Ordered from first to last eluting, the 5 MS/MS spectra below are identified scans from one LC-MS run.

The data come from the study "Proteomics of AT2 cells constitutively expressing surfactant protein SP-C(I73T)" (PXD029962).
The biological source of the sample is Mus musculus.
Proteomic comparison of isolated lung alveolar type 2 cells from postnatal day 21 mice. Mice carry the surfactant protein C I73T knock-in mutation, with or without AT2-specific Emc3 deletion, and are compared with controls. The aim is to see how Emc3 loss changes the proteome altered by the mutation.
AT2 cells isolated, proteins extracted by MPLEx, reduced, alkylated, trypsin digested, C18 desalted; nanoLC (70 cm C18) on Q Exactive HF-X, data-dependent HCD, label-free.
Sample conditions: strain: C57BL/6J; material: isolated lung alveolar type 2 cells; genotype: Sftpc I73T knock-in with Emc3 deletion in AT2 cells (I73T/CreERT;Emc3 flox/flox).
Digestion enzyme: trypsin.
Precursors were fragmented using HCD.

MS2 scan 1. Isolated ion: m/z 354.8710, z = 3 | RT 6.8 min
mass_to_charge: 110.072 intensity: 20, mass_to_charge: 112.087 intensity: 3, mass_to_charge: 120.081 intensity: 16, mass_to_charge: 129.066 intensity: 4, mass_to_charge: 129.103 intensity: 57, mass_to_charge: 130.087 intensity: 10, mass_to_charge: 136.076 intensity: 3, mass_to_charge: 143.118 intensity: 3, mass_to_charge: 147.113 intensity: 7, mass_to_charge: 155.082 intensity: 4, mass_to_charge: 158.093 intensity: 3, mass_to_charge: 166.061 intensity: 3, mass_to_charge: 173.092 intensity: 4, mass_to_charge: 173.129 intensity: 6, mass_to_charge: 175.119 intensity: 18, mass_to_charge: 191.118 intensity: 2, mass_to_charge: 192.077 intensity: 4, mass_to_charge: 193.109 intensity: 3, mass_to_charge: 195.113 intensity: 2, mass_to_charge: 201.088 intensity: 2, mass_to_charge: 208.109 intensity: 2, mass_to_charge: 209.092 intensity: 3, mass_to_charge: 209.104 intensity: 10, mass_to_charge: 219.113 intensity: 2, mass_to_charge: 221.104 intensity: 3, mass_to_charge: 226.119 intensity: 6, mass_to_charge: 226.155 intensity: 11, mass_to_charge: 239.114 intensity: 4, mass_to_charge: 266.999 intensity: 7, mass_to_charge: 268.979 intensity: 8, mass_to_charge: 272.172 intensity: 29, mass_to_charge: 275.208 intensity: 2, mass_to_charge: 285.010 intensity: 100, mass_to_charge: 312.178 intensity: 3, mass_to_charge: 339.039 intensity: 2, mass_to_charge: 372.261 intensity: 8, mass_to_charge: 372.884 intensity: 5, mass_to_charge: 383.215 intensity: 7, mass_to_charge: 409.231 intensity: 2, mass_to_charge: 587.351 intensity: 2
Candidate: KFAESQPKK
ID confidence: strong
Lower-ranked matches: -
Modifications: none | Molecular formula: C48H79N13O14 | Calculated monoisotopic mass: 1061.5869 Da | Precursor error: +4.0 ppm | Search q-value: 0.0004
Assignments:
mass_to_charge: 110.072 intensity: 20 id: ?, mass_to_charge: 112.087 intensity: 3 id: ?, mass_to_charge: 120.081 intensity: 16 id: imm. F, mass_to_charge: 129.066 intensity: 4 id: ?, mass_to_charge: 129.103 intensity: 57 id: y1-H2O, mass_to_charge: 130.087 intensity: 10 id: y1-NH3, mass_to_charge: 136.076 intensity: 3 id: ?, mass_to_charge: 143.118 intensity: 3 id: ?, mass_to_charge: 147.113 intensity: 7 id: y1, mass_to_charge: 155.082 intensity: 4 id: ?, mass_to_charge: 158.093 intensity: 3 id: ?, mass_to_charge: 166.061 intensity: 3 id: ?, mass_to_charge: 173.092 intensity: 4 id: ?, mass_to_charge: 173.129 intensity: 6 id: ?, mass_to_charge: 175.119 intensity: 18 id: ?, mass_to_charge: 191.118 intensity: 2 id: ?, mass_to_charge: 192.077 intensity: 4 id: ?, mass_to_charge: 193.109 intensity: 3 id: ?, mass_to_charge: 195.113 intensity: 2 id: ?, mass_to_charge: 201.088 intensity: 2 id: ?, mass_to_charge: 208.109 intensity: 2 id: ?, mass_to_charge: 209.092 intensity: 3 id: ?, mass_to_charge: 209.104 intensity: 10 id: ?, mass_to_charge: 219.113 intensity: 2 id: ?, mass_to_charge: 221.104 intensity: 3 id: ?, mass_to_charge: 226.119 intensity: 6 id: ?, mass_to_charge: 226.155 intensity: 11 id: ?, mass_to_charge: 239.114 intensity: 4 id: ?, mass_to_charge: 266.999 intensity: 7 id: ?, mass_to_charge: 268.979 intensity: 8 id: ?, mass_to_charge: 272.172 intensity: 29 id: ?, mass_to_charge: 275.208 intensity: 2 id: y2, mass_to_charge: 285.010 intensity: 100 id: ?, mass_to_charge: 312.178 intensity: 3 id: ?, mass_to_charge: 339.039 intensity: 2 id: ?, mass_to_charge: 372.261 intensity: 8 id: y3, mass_to_charge: 372.884 intensity: 5 id: ?, mass_to_charge: 383.215 intensity: 7 id: ?, mass_to_charge: 409.231 intensity: 2 id: ?, mass_to_charge: 587.351 intensity: 2 id: y5

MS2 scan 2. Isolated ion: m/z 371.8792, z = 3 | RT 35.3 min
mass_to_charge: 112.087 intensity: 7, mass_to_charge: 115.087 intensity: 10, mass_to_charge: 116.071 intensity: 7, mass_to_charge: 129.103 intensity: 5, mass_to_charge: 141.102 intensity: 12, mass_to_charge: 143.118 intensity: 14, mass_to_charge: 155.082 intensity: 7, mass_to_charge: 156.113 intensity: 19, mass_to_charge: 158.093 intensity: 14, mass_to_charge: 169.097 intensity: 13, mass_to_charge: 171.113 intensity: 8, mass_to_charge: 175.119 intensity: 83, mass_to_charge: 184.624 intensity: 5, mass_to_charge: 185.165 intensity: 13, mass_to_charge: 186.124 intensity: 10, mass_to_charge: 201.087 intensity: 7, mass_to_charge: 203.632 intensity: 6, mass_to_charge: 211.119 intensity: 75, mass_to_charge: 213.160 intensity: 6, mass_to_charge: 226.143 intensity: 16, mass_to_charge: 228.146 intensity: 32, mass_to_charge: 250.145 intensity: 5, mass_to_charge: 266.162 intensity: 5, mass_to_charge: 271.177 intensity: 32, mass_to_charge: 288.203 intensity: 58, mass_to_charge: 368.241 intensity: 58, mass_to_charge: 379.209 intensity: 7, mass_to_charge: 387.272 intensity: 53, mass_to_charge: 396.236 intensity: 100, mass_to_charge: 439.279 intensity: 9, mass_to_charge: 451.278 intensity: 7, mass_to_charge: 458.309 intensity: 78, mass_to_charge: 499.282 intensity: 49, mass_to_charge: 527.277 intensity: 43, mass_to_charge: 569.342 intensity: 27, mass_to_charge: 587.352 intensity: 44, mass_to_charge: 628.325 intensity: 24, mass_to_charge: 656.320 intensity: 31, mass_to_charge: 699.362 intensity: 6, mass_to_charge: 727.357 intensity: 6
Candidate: ARPAMEAVIR
ID confidence: very strong
Lower-ranked matches: -
Modifications: none | Molecular formula: C47H84N16O13S | Calculated monoisotopic mass: 1112.6124 Da | Precursor error: +3.0 ppm | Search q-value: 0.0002
Assignments:
mass_to_charge: 112.087 intensity: 7 id: imm. R-NH3, mass_to_charge: 115.087 intensity: 10 id: ?, mass_to_charge: 116.071 intensity: 7 id: ?, mass_to_charge: 129.103 intensity: 5 id: ?, mass_to_charge: 141.102 intensity: 12 id: int(PA-CO), mass_to_charge: 143.118 intensity: 14 id: int(AV-CO), mass_to_charge: 155.082 intensity: 7 id: ?, mass_to_charge: 156.113 intensity: 19 id: ?, mass_to_charge: 158.093 intensity: 14 id: y1-NH3, mass_to_charge: 169.097 intensity: 13 id: int(PA), mass_to_charge: 171.113 intensity: 8 id: int(AV), mass_to_charge: 175.119 intensity: 83 id: y1, mass_to_charge: 184.624 intensity: 5 id: ?, mass_to_charge: 185.165 intensity: 13 id: int(VI-CO), mass_to_charge: 186.124 intensity: 10 id: ?, mass_to_charge: 201.087 intensity: 7 id: int(EA), mass_to_charge: 203.632 intensity: 6 id: ?, mass_to_charge: 211.119 intensity: 75 id: b2-NH3, mass_to_charge: 213.160 intensity: 6 id: int(VI), mass_to_charge: 226.143 intensity: 16 id: ?, mass_to_charge: 228.146 intensity: 32 id: b2, mass_to_charge: 250.145 intensity: 5 id: ?, mass_to_charge: 266.162 intensity: 5 id: ?, mass_to_charge: 271.177 intensity: 32 id: y2-NH3, mass_to_charge: 288.203 intensity: 58 id: y2, mass_to_charge: 368.241 intensity: 58 id: a4, mass_to_charge: 379.209 intensity: 7 id: b4-NH3, mass_to_charge: 387.272 intensity: 53 id: y3, mass_to_charge: 396.236 intensity: 100 id: b4, mass_to_charge: 439.279 intensity: 9 id: ?, mass_to_charge: 451.278 intensity: 7 id: ?, mass_to_charge: 458.309 intensity: 78 id: y4, mass_to_charge: 499.282 intensity: 49 id: a5, mass_to_charge: 527.277 intensity: 43 id: b5, mass_to_charge: 569.342 intensity: 27 id: y5-H2O, mass_to_charge: 587.352 intensity: 44 id: y5, mass_to_charge: 628.325 intensity: 24 id: a6, mass_to_charge: 656.320 intensity: 31 id: b6, mass_to_charge: 699.362 intensity: 6 id: a7, mass_to_charge: 727.357 intensity: 6 id: b7

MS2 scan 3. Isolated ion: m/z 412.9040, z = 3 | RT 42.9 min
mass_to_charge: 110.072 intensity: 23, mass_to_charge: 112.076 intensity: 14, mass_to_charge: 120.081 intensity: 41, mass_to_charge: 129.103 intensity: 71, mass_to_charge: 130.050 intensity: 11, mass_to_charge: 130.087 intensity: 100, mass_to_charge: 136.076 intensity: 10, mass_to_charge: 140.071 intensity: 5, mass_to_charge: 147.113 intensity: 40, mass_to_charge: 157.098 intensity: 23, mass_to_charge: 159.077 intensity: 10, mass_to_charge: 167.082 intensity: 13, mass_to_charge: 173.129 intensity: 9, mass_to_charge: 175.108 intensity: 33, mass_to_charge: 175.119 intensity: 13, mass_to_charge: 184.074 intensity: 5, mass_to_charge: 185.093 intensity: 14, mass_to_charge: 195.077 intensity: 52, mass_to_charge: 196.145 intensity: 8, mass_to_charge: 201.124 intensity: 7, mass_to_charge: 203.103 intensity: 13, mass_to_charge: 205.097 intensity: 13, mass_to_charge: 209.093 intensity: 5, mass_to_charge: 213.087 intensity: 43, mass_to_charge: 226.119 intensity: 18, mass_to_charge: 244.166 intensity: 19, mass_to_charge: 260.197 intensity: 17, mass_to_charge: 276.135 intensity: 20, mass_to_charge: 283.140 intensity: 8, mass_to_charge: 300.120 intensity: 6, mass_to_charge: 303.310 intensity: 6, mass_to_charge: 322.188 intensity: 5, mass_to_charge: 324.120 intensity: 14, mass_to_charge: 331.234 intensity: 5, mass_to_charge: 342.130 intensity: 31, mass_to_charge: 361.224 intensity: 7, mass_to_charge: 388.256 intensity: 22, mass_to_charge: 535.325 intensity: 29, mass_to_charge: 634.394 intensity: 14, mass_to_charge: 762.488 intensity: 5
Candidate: TTTGNKVFGALK
ID confidence: very strong
Lower-ranked matches: -
Modifications: none | Molecular formula: C55H93N15O17 | Calculated monoisotopic mass: 1235.6874 Da | Precursor error: +2.2 ppm | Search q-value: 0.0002
Assignments:
mass_to_charge: 110.072 intensity: 23 id: ?, mass_to_charge: 112.076 intensity: 14 id: ?, mass_to_charge: 120.081 intensity: 41 id: imm. F, mass_to_charge: 129.103 intensity: 71 id: y1-H2O, mass_to_charge: 130.050 intensity: 11 id: ?, mass_to_charge: 130.087 intensity: 100 id: y1-NH3, mass_to_charge: 136.076 intensity: 10 id: ?, mass_to_charge: 140.071 intensity: 5 id: ?, mass_to_charge: 147.113 intensity: 40 id: y1, mass_to_charge: 157.098 intensity: 23 id: ?, mass_to_charge: 159.077 intensity: 10 id: int(TG), mass_to_charge: 167.082 intensity: 13 id: ?, mass_to_charge: 173.129 intensity: 9 id: ?, mass_to_charge: 175.108 intensity: 33 id: a2, mass_to_charge: 175.119 intensity: 13 id: ?, mass_to_charge: 184.074 intensity: 5 id: ?, mass_to_charge: 185.093 intensity: 14 id: b2-H2O, mass_to_charge: 195.077 intensity: 52 id: ?, mass_to_charge: 196.145 intensity: 8 id: ?, mass_to_charge: 201.124 intensity: 7 id: ?, mass_to_charge: 203.103 intensity: 13 id: b2, mass_to_charge: 205.097 intensity: 13 id: int(FG), mass_to_charge: 209.093 intensity: 5 id: ?, mass_to_charge: 213.087 intensity: 43 id: ?, mass_to_charge: 226.119 intensity: 18 id: ?, mass_to_charge: 244.166 intensity: 19 id: ?, mass_to_charge: 260.197 intensity: 17 id: y2, mass_to_charge: 276.135 intensity: 20 id: int(FGA), mass_to_charge: 283.140 intensity: 8 id: ?, mass_to_charge: 300.120 intensity: 6 id: ?, mass_to_charge: 303.310 intensity: 6 id: ?, mass_to_charge: 322.188 intensity: 5 id: ?, mass_to_charge: 324.120 intensity: 14 id: ?, mass_to_charge: 331.234 intensity: 5 id: y3, mass_to_charge: 342.130 intensity: 31 id: ?, mass_to_charge: 361.224 intensity: 7 id: ?, mass_to_charge: 388.256 intensity: 22 id: y4, mass_to_charge: 535.325 intensity: 29 id: y5, mass_to_charge: 634.394 intensity: 14 id: y6, mass_to_charge: 762.488 intensity: 5 id: y7

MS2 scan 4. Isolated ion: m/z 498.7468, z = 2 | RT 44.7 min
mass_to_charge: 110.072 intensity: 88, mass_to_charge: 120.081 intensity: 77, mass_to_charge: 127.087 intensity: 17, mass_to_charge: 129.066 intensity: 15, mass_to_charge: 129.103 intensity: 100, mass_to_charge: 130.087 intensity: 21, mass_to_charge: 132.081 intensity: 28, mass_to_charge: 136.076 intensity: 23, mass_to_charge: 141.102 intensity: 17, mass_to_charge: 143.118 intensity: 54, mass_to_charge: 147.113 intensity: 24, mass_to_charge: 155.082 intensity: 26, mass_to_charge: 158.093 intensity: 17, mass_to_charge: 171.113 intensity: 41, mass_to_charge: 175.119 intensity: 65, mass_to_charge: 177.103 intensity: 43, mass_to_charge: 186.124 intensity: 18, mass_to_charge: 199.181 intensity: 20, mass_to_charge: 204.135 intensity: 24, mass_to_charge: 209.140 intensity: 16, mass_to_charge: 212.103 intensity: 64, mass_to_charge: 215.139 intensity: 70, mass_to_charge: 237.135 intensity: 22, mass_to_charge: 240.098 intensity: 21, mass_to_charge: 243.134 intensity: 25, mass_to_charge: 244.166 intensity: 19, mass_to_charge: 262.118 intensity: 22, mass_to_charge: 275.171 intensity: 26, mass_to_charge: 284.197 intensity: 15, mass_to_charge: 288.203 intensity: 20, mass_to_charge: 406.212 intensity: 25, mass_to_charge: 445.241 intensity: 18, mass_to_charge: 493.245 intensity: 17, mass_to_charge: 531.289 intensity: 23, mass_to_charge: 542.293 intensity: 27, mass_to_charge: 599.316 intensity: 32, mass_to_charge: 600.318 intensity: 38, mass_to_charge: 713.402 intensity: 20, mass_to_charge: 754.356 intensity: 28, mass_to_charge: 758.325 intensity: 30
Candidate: LENFSMAGK
ID confidence: very strong
Lower-ranked matches: -
Modifications: none | Molecular formula: C43H69N11O14S | Calculated monoisotopic mass: 995.4746 Da | Precursor error: +4.4 ppm | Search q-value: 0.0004
Assignments:
mass_to_charge: 110.072 intensity: 88 id: ?, mass_to_charge: 120.081 intensity: 77 id: imm. F, mass_to_charge: 127.087 intensity: 17 id: ?, mass_to_charge: 129.066 intensity: 15 id: ?, mass_to_charge: 129.103 intensity: 100 id: y1-H2O, mass_to_charge: 130.087 intensity: 21 id: y1-NH3, mass_to_charge: 132.081 intensity: 28 id: ?, mass_to_charge: 136.076 intensity: 23 id: ?, mass_to_charge: 141.102 intensity: 17 id: ?, mass_to_charge: 143.118 intensity: 54 id: ?, mass_to_charge: 147.113 intensity: 24 id: y1, mass_to_charge: 155.082 intensity: 26 id: ?, mass_to_charge: 158.093 intensity: 17 id: ?, mass_to_charge: 171.113 intensity: 41 id: ?, mass_to_charge: 175.119 intensity: 65 id: ?, mass_to_charge: 177.103 intensity: 43 id: ?, mass_to_charge: 186.124 intensity: 18 id: y2-H2O, mass_to_charge: 199.181 intensity: 20 id: ?, mass_to_charge: 204.135 intensity: 24 id: y2, mass_to_charge: 209.140 intensity: 16 id: ?, mass_to_charge: 212.103 intensity: 64 id: ?, mass_to_charge: 215.139 intensity: 70 id: a2, mass_to_charge: 237.135 intensity: 22 id: ?, mass_to_charge: 240.098 intensity: 21 id: ?, mass_to_charge: 243.134 intensity: 25 id: b2, mass_to_charge: 244.166 intensity: 19 id: ?, mass_to_charge: 262.118 intensity: 22 id: ?, mass_to_charge: 275.171 intensity: 26 id: y3, mass_to_charge: 284.197 intensity: 15 id: ?, mass_to_charge: 288.203 intensity: 20 id: ?, mass_to_charge: 406.212 intensity: 25 id: y4, mass_to_charge: 445.241 intensity: 18 id: ?, mass_to_charge: 493.245 intensity: 17 id: y5, mass_to_charge: 531.289 intensity: 23 id: ?, mass_to_charge: 542.293 intensity: 27 id: ?, mass_to_charge: 599.316 intensity: 32 id: ?, mass_to_charge: 600.318 intensity: 38 id: ?, mass_to_charge: 713.402 intensity: 20 id: ?, mass_to_charge: 754.356 intensity: 28 id: y7, mass_to_charge: 758.325 intensity: 30 id: ?

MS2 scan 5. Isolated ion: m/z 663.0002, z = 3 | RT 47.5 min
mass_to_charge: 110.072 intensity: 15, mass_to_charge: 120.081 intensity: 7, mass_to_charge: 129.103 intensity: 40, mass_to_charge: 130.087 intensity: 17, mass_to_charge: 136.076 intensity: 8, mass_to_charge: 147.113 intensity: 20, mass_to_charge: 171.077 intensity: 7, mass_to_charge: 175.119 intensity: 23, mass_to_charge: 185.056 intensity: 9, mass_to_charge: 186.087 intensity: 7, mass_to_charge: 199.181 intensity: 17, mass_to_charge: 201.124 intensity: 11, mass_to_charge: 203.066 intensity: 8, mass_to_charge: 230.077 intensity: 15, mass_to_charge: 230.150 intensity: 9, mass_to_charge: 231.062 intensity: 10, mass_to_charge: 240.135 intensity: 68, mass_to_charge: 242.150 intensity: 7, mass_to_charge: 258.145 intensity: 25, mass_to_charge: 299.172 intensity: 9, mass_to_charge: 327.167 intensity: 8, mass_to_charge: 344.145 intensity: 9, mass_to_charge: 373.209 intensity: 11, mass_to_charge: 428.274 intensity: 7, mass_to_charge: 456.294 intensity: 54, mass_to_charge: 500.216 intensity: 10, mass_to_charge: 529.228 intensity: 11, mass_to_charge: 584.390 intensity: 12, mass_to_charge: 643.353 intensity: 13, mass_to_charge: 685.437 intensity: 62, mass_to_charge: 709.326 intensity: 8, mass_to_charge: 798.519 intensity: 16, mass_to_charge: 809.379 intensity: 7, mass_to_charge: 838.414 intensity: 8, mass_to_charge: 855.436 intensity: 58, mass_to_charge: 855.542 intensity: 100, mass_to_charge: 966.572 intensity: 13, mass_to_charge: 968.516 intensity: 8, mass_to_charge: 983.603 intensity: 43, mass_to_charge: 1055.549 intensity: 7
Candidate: GSLISTDSGNSLPDRNPEK
ID confidence: strong
Lower-ranked matches: -
Modifications: none | Molecular formula: C81H135N25O33 | Calculated monoisotopic mass: 1985.9654 Da | Precursor error: +6.7 ppm | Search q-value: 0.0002
Assignments:
mass_to_charge: 110.072 intensity: 15 id: ?, mass_to_charge: 120.081 intensity: 7 id: ?, mass_to_charge: 129.103 intensity: 40 id: y1-H2O, mass_to_charge: 130.087 intensity: 17 id: y1-NH3, mass_to_charge: 136.076 intensity: 8 id: ?, mass_to_charge: 147.113 intensity: 20 id: y1, mass_to_charge: 171.077 intensity: 7 id: ?, mass_to_charge: 175.119 intensity: 23 id: ?, mass_to_charge: 185.056 intensity: 9 id: ?, mass_to_charge: 186.087 intensity: 7 id: ?, mass_to_charge: 199.181 intensity: 17 id: ?, mass_to_charge: 201.124 intensity: 11 id: ?, mass_to_charge: 203.066 intensity: 8 id: ?, mass_to_charge: 230.077 intensity: 15 id: ?, mass_to_charge: 230.150 intensity: 9 id: a3, mass_to_charge: 231.062 intensity: 10 id: ?, mass_to_charge: 240.135 intensity: 68 id: b3-H2O, mass_to_charge: 242.150 intensity: 7 id: ?, mass_to_charge: 258.145 intensity: 25 id: b3, mass_to_charge: 299.172 intensity: 9 id: ?, mass_to_charge: 327.167 intensity: 8 id: ?, mass_to_charge: 344.145 intensity: 9 id: ?, mass_to_charge: 373.209 intensity: 11 id: y3, mass_to_charge: 428.274 intensity: 7 id: ?, mass_to_charge: 456.294 intensity: 54 id: ?, mass_to_charge: 500.216 intensity: 10 id: ?, mass_to_charge: 529.228 intensity: 11 id: ?, mass_to_charge: 584.390 intensity: 12 id: ?, mass_to_charge: 643.353 intensity: 13 id: y5, mass_to_charge: 685.437 intensity: 62 id: ?, mass_to_charge: 709.326 intensity: 8 id: int(PDRNPE), mass_to_charge: 798.519 intensity: 16 id: ?, mass_to_charge: 809.379 intensity: 7 id: ?, mass_to_charge: 838.414 intensity: 8 id: y7-NH3, mass_to_charge: 855.436 intensity: 58 id: y7, mass_to_charge: 855.542 intensity: 100 id: ?, mass_to_charge: 966.572 intensity: 13 id: ?, mass_to_charge: 968.516 intensity: 8 id: y8, mass_to_charge: 983.603 intensity: 43 id: ?, mass_to_charge: 1055.549 intensity: 7 id: y9